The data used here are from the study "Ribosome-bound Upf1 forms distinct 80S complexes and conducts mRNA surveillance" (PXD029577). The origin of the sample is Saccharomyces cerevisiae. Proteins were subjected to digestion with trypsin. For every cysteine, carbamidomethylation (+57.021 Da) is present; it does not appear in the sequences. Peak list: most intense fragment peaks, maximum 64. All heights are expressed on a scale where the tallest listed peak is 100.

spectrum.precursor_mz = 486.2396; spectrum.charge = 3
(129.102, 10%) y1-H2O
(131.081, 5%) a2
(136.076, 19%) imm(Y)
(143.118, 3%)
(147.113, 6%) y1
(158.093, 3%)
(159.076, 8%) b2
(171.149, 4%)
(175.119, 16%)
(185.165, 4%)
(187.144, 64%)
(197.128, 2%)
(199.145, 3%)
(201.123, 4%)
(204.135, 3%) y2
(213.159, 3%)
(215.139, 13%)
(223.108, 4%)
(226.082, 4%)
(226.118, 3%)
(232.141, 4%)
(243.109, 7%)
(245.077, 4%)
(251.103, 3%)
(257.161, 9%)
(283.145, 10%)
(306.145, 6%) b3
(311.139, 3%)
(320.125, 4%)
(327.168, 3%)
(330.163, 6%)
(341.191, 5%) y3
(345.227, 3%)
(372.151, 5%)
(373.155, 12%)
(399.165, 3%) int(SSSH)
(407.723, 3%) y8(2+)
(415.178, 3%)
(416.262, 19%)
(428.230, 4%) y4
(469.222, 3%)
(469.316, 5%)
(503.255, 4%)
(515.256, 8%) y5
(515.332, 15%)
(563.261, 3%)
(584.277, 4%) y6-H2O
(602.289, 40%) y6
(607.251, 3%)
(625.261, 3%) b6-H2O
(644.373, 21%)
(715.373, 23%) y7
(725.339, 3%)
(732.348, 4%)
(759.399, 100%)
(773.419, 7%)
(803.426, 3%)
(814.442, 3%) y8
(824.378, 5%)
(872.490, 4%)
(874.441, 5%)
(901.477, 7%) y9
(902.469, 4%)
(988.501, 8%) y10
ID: TGFYSSVISSSHGK, probability 99%
PTMs: none; Molecular formula: C64H97N17O22; Calculated monoisotopic mass: 1455.6994 Da; Mass error: -1.7 ppm; Bonds covered: 12 of 13; Source protein: Pre-rRNA-processing protein RIX1 (RIX1, P38883); Organism: Saccharomyces cerevisiae; Precursor neutral mass: 1455.697 Da